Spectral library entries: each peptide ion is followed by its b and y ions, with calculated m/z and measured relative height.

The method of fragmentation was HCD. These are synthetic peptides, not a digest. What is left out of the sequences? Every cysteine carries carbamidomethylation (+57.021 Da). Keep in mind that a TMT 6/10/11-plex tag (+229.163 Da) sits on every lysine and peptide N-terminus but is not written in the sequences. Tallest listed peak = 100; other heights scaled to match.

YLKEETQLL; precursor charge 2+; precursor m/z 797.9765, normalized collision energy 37
675.887  100% "b7 2+"; 561.334  35% "b5 2+"; 611.858  32% "b6 2+"; 732.429  32% "b8 2+"; 393.234  16% "b1";
496.813  14% "b4 2+"; 506.318  8% "b2"; 1121.661  5% "b5"; 1202.719  4% "y8"; 245.186  3% "y2";
1089.635  3% "y7"; 1222.708  3% "b6"; 132.102  2% "y1"; 863.576  2% "b3"; 992.618  2% "b4";
1350.767  2% "b7"

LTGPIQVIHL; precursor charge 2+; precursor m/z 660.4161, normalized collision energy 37
269.161  100% "y2"; 839.519  60% "b6"; 938.587  41% "b7"; 501.323  35% "b3"; 711.460  30% "b5";
1051.671  21% "b8"; 343.254  12% "b1"; 444.302  11% "b2"; 382.245  10% "y3"; 594.869  4% "b9 2+";
598.376  3% "b4"; 481.313  2% "y4"